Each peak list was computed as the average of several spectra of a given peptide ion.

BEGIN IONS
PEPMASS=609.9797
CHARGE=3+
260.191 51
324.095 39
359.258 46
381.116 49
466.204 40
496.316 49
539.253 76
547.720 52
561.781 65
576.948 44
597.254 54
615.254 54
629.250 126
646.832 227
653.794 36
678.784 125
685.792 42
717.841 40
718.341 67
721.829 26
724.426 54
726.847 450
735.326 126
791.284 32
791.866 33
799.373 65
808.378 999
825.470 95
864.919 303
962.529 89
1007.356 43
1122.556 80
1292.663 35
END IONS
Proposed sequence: VLYC[Carbamidomethyl]GIC[Carbamidomethyl]HTDLHVIK, very strong, 99%
Molecular formula: C81H130N22O22S2
Monoisotopic mass: 1826.9171 Da
Bonds covered: 11 of 14
Order not fixed by the main ion series: G5-I6, D10-L11, I14-K15
Fragment assignments: 260.191 = y(2)+, 359.258 = y(3)+, 496.316 = y(4)+, 724.426 = y(6)+, 825.470 = y(7)+, 962.529 = y(8)+, 1122.556 = y(9)+, 561.781 = y(9)++, 1292.663 = y(11)+, 646.832 = y(11)++, 726.847 = y(12)++, 808.378 = y(13)++, 539.253 = y(13)+++, 864.919 = y(14)++, 576.948 = y(14)+++, 735.326 = b(12)++, 717.841 = y(12)-H2O++, 718.341 = y(12)-NH3++, 799.373 = y(13)-H2O++, 324.095 = int. YC[Carbamidomethyl], 381.116 = int. YC[Carbamidomethyl]G

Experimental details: Organism(s): Zea mays. For these spectra the fragmentation method was CID.